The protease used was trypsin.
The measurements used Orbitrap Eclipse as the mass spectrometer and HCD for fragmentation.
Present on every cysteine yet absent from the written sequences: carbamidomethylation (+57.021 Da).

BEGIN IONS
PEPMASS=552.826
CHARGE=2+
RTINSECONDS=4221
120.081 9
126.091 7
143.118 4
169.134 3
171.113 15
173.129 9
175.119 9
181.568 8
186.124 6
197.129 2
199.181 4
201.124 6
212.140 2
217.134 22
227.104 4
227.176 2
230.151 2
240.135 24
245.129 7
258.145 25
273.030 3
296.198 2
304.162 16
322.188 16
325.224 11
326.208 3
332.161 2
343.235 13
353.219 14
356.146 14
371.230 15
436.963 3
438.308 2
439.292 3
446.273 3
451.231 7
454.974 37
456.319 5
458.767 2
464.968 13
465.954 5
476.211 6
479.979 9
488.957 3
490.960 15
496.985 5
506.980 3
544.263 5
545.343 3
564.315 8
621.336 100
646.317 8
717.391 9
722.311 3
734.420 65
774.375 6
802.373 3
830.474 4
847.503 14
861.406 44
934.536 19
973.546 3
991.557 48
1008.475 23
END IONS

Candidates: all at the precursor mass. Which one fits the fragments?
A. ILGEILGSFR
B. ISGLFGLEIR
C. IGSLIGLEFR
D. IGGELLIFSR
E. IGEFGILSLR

C fits best. b and y ions matched to peaks: 4 for A, 7 for B, 12 for C, 4 for D and 4 for E.

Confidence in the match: 99%
Explained peaks: y(1) (175.119) | y(2) (322.188) | y(3) (451.231) | y(4) (564.315) | y(5) (621.336) | y(6) (734.420) | y(7) (847.503) | y(8) (934.536) | y(9) (991.557) | b(2) (171.113) | b(3) (258.145) | b(4) (371.230) | y(6)-NH3 (717.391) | y(7)-NH3 (830.474) | y(8)-H2O++ (458.767) | y(9)-H2O (973.546) | b(3)-H2O (240.135) | b(4)-H2O (353.219) | a(2) (143.118) | a(3) (230.151) | a(4) (343.235) | int(SL-CO) (173.129) | int(LI-CO) (199.181) | int(SL) (201.124) | int(LI) (227.176) | immonium F (120.081)